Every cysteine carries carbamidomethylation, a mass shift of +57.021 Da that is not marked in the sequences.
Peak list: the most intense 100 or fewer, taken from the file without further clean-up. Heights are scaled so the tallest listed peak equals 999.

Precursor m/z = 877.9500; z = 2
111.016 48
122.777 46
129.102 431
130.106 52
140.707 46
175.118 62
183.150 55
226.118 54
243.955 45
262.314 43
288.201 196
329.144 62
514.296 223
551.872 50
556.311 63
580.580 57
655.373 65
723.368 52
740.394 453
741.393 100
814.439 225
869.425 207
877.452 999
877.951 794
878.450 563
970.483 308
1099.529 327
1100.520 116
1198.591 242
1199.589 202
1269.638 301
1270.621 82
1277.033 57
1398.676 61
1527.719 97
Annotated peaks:
175.118	y1
288.201	y2
329.144	EQA internal
514.296	y4
556.311	b5
655.373	b6
723.368	y6-NH3
740.394	y6
741.393	y6 M+1
869.425	y7
877.452	prec++
877.951	prec++ M+1
878.450	prec++ M+2
970.483	y8
1099.529	y9
1198.591	y10
1199.589	y10 M+1
1269.638	y11
Call: KVEQAVETEPEPELR isolated at M+1
Chance of being right: 0.85
Not ruled out: another sequence or form (prob. 0.15)
Modified residues: none
Elemental formula: C75H124N20O28
Share of listed intensity explained: 77%
Backbone bonds with an ion: 9 of 14
Protein: Apolipoprotein E (APOE, P02649)
Location: 19-33

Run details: The sample material stems from Homo sapiens. Recorded for this sample: material: urine; clinical group: healthy; extract: protein fraction (ultrafiltration retentate, digested); fraction: fraction 6; method: LC-MS/MS, Q Exactive. The fragmentation method was HCD.